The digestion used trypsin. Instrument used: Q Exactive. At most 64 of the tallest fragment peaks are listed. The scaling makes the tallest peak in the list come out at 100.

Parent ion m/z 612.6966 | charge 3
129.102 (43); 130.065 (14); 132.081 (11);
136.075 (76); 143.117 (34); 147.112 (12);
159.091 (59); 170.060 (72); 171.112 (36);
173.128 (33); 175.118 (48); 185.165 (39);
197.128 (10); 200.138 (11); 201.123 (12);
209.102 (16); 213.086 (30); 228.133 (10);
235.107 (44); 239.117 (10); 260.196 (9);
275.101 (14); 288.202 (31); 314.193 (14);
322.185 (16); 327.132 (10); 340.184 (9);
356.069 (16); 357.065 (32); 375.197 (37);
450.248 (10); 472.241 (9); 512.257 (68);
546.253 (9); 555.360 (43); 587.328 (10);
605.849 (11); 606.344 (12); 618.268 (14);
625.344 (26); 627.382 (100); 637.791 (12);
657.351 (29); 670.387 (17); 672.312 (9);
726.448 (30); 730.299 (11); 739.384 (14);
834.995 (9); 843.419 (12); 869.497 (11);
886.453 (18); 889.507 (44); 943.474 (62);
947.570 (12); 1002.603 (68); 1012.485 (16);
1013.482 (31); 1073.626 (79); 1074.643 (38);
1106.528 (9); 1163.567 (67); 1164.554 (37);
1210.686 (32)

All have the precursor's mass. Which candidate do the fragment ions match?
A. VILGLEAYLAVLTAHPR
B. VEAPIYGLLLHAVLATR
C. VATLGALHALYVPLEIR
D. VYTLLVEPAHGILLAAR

Best fit: C
b and y ion matches: 2 for A, 1 for B, 12 for C and 1 for D.

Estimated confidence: almost certain
Peak annotations: {"175.118": "y1", "288.202": "y2", "627.382": "y5", "314.193": "y5^2+", "726.448": "y6", "889.507": "y7", "1002.603": "y8", "1073.626": "y9", "1210.686": "y10", "605.849": "y10^2+", "171.112": "b2", "947.570": "b10", "143.117": "a2", "322.185": "internal-ALH", "340.184": "internal-PLE", "136.075": "imm. Y"}
Further peaks fit a co-eluting peptide: WPDFQGYGFNLHAER (3+, m/z 612.95): y3 375.197, y4 512.257, y6 739.384, y7 886.453, y8 943.474, y9 1106.528